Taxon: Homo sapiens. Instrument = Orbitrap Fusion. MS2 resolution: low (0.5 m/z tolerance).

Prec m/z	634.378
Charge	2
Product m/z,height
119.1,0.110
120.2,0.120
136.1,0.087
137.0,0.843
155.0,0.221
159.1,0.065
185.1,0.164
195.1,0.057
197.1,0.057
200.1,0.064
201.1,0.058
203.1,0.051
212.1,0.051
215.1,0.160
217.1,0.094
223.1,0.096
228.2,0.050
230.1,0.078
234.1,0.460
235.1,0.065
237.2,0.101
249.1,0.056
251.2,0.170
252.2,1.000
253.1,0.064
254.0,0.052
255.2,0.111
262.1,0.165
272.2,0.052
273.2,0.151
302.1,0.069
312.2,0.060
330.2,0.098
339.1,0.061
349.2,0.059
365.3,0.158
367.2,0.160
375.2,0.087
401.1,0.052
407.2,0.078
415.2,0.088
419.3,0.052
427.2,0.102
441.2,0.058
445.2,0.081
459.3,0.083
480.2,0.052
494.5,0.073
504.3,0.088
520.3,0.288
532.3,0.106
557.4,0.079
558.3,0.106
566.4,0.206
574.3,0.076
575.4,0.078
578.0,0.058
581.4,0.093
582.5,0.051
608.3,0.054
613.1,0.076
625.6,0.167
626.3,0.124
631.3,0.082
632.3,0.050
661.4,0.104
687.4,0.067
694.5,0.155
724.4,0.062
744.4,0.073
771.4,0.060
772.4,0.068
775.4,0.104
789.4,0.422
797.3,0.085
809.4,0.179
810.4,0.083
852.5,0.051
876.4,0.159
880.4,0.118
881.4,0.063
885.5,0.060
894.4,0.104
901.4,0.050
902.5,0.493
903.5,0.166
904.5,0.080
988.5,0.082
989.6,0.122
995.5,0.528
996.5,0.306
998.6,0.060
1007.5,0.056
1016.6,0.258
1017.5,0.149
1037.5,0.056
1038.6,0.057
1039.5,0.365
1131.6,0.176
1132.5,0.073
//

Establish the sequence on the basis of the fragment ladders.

The precursor's neutral mass is 1266.741 Da, given m/z 634.378 and charge 2+.

y series, C-terminal residue first, counted from water plus a proton (19.018):
y ion 155.0: +136.0 = a stretch that the mass alone does not identify
y ion 252.2: +97.2 = P
y ion 365.3: +113.1 = L/I
y ion 581.4: +216.1 = a gap that fits D + T, or E + S (order open)
y ion 694.5: +113.1 = L/I
y ion 809.4: +114.9 = D
y ion 995.5: +186.1 = W
y ion 1131.6: +136.1 = a stretch that the mass alone does not identify
MH+ minus the last y ion: 136.1 = a stretch that the mass alone does not identify

b ions in order from the N-terminus, measured from a proton (1.007):
b ion 273.2: +272.2 = a stretch that the mass alone does not identify
b ion 459.3: +186.1 = W
b ion 574.3: +115.0 = D
b ion 687.4: +113.1 = L/I
b ion 1016.6: +329.2 = a stretch that the mass alone does not identify
From the last b ion up to MH+ less water: 233.1 = a stretch that the mass alone does not identify

These singly charged ions give only part of the sequence: [gap 136.1][gap 136.1]WDL[gap 216.1]LP[gap 136.0]. Leu and Ile weigh the same, so both are written L.

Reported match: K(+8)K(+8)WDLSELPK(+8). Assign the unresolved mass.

Gap 136.1 -> K(+8) (136.109)
Gap 136.1 -> K(+8) (136.109)
Gap 216.1 -> SE (216.075)
Gap 136.0 -> K(+8) (136.109)
Whole peptide: calculated 1266.740 Da, measured 1266.741.

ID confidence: 99%
What each peak is:
155.0,y1
252.2,y2
365.3,y3
581.4,y5
694.5,y6
809.4,y7
995.5,y8
1131.6,y9
566.4,y9++
273.2,b2
459.3,b3
574.3,b4
687.4,b5
1016.6,b8
137.0,y1-H2O
234.1,y2-H2O
255.2,b2-H2O
441.2,b3-H2O
885.5,b7-H2O
998.6,b8-H2O
988.5,a8
625.6,precursor-H2O++
159.1,imm. W
810.4,y7 isotope
996.5,y8 isotope
1017.5,b8 isotope
1132.5,y9 isotope